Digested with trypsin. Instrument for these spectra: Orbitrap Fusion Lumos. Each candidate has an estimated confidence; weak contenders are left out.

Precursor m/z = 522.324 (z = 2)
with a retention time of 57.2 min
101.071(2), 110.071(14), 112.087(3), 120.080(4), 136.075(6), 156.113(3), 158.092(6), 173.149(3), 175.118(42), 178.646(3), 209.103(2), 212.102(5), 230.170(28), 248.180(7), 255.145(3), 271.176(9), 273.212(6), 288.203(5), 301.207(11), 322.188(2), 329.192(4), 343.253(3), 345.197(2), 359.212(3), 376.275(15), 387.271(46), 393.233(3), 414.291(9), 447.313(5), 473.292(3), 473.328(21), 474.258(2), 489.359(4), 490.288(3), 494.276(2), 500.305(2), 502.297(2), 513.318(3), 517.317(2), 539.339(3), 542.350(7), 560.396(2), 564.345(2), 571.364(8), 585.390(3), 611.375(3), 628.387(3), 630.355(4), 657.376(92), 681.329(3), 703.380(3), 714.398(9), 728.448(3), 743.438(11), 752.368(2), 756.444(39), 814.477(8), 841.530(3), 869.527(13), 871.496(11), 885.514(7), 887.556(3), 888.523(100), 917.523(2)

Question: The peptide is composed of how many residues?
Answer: 7 residues long.

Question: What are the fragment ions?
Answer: y_1 +R = 175.118, y_2 +L = 288.203, y_3 +V = 387.271, y_4 +D = 502.297, y_5 +Q = 630.355, b_1 +(tmt)-I = 343.253, b_2 +A = 414.291, b_3 +Q = 542.350, b_4 +D = 657.376, b_5 +V = 756.444, b_6 +L = 869.527, y_1-NH3 = 158.092, y_2-NH3 = 271.176, a_5 = 728.448, a_6 = 841.530, parent-H2O^2 = 513.318, immonium Q = 101.071, immonium R-NH3 = 112.087, intact tag = 230.170

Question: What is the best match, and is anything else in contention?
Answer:
* (tmt)-IAQDVLR - 0.98

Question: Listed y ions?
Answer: y1, y2, y3, y4 and y5.

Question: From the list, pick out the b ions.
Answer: b1, b2, b3, b4, b5 and b6.

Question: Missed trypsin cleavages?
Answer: Count: 0.

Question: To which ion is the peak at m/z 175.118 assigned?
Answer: For m/z 175.118, the assignment is y_1: the last residue (R), charge 1+.